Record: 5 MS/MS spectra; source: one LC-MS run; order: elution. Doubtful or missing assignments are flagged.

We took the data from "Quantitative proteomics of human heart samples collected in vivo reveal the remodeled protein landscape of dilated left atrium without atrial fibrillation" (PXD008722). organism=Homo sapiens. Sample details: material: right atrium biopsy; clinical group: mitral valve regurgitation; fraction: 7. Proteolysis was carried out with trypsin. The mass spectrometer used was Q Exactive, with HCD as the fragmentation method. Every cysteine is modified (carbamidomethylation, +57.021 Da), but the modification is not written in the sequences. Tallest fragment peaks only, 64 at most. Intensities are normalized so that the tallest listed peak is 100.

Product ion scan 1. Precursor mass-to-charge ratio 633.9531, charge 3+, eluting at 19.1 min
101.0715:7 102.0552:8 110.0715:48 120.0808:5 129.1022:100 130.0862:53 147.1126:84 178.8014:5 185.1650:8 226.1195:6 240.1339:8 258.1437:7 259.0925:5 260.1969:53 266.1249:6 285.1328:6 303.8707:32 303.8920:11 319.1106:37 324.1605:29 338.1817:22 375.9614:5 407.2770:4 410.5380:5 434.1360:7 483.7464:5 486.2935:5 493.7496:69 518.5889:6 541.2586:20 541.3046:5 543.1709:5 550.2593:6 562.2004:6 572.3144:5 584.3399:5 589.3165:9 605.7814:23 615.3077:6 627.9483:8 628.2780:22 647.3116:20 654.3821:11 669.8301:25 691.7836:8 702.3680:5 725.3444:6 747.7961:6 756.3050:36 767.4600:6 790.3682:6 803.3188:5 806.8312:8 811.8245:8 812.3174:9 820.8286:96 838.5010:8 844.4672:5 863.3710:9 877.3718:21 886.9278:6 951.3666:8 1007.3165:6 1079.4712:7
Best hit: no confident match

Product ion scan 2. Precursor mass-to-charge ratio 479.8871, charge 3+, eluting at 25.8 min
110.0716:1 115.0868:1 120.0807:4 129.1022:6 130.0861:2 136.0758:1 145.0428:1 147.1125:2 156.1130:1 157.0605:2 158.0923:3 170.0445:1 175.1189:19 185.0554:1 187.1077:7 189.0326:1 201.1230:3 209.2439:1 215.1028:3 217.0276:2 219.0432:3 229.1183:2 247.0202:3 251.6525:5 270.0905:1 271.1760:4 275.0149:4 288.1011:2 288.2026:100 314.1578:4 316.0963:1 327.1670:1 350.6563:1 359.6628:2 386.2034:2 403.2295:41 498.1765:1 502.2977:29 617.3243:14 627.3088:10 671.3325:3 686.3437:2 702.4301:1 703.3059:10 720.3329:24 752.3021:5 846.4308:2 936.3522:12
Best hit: no confident match

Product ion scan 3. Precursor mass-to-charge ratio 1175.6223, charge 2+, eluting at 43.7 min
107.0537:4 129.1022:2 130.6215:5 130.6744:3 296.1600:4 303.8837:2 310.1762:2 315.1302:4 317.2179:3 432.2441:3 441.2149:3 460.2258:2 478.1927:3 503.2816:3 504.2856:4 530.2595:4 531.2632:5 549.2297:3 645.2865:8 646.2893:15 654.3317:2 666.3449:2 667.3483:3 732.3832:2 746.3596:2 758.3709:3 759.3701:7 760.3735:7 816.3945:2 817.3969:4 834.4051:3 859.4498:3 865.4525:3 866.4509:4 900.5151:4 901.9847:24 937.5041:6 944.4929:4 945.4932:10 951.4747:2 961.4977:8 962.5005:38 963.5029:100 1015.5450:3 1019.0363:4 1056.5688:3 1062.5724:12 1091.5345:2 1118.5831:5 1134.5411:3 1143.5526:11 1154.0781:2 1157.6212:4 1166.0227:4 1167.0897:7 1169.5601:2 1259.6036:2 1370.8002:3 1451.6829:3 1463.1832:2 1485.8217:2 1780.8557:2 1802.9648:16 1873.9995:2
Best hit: none found
Several fragments fit a peptide of similar m/z: DAQYAPGYDKVKDISEVVTPR (2+, m/z 1176.10): b_3 315.1302, b_4 478.1927, b_5 549.2297, y_8 900.5151, y_9 1015.5450, y_12 1370.8002, b_13 1451.6829, y_13 1485.8217, y_16 1802.9648, y_17 1873.9995

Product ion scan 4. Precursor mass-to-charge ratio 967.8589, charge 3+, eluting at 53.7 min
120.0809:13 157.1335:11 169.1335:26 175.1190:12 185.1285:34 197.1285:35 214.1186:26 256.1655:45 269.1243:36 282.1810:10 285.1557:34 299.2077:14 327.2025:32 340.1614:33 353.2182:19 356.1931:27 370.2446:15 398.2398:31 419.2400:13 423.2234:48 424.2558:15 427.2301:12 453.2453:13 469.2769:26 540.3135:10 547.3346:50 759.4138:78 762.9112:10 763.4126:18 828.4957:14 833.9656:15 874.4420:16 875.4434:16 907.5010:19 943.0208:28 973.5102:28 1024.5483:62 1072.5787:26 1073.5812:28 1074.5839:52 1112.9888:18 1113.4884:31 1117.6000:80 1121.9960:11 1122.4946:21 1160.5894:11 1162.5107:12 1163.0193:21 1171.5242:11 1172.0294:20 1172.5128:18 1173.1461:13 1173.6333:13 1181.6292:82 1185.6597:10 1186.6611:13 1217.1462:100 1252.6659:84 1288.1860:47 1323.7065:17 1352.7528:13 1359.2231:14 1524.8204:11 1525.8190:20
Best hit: not identified

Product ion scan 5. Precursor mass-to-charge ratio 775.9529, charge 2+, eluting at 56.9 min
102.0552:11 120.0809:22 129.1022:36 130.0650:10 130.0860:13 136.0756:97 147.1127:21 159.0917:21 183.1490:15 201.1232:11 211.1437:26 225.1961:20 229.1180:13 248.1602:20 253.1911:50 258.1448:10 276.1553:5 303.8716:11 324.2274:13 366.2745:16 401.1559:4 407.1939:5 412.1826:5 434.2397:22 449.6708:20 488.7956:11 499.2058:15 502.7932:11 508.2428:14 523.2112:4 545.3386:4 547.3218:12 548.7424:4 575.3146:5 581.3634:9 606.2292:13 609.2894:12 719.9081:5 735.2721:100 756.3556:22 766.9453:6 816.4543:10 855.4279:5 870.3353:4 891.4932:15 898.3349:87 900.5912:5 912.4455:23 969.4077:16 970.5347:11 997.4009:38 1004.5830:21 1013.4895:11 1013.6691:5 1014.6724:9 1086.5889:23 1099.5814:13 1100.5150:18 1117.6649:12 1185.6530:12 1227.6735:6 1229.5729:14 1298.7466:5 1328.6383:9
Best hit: unknown